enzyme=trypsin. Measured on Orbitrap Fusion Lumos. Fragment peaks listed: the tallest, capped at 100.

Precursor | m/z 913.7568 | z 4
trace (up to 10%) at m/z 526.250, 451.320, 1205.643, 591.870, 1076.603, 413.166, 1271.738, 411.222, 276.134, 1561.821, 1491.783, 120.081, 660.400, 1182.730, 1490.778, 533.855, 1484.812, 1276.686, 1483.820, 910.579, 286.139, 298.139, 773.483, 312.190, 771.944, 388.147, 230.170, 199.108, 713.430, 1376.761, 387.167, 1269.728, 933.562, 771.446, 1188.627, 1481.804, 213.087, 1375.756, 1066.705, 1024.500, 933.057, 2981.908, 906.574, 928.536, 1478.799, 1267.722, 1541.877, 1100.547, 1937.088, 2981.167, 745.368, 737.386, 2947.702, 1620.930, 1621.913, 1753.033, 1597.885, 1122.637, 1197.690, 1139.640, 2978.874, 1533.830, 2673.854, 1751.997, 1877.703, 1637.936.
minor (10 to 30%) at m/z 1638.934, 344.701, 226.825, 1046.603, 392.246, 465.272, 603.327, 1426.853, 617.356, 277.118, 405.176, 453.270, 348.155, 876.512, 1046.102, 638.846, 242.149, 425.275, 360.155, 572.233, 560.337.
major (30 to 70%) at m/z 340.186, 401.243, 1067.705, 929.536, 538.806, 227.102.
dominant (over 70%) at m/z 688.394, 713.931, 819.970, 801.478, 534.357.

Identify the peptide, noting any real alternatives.
[+304.2071]-SPAGAIQFEAVDAPEIIPDPFDPSK[+304.2071]K[+304.2071] (confidence 99%)

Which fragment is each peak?
imm. F at 120.081 | PE-CO internal at 199.108 | PD internal at 213.087 | PE internal at 227.102 | IQ internal at 242.149 | QF internal at 276.134 | FE internal at 277.118 | AVD internal at 286.139 | APE internal at 298.139 | PEI internal at 340.186 | FEA internal at 348.155 | DPF internal at 360.155 | QFE-H2O internal at 387.167 | b1 at 392.246 | QFE internal at 405.176 | APEI internal at 411.222 | DAPE internal at 413.166 | y1 at 451.320 | PEII internal at 453.270 | y4²⁺ at 534.357 | b3 at 560.337 | PDPFD internal at 572.233 | y5²⁺ at 591.870 | b4 at 617.356 | a5 at 660.400 | b5 at 688.394 | y7²⁺ at 713.931 | y8²⁺ at 771.446 | y8²⁺ iso1 at 771.944 | a6 at 773.483 | b6 at 801.478 | y9²⁺ at 819.970 | y10²⁺ at 876.512 | b7 at 929.536 | y11²⁺ at 933.057 | y11²⁺ iso1 at 933.562 | y13²⁺ at 1046.102 | y13²⁺ iso1 at 1046.603 | y4 at 1067.705 | b8 at 1076.603 | y5 at 1182.730 | b9-NH3 at 1188.627 | b9 at 1205.643 | b10 at 1276.686 | b11 at 1375.756 | b11 iso1 at 1376.761 | y7 at 1426.853 | b12 at 1490.778 | b12 iso1 at 1491.783 | a13 at 1533.830 | y8 at 1541.877 | b13 at 1561.821 | y9-H2O at 1620.930 | y9-NH3 at 1621.913 | y9 at 1638.934

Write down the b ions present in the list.
b1, b3, b4, b5, b6, b7, b8, b9, b10, b11, b12 and b13.

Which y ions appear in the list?
y1, y4, y5, y7, y8, y9, y10, y11 and y13.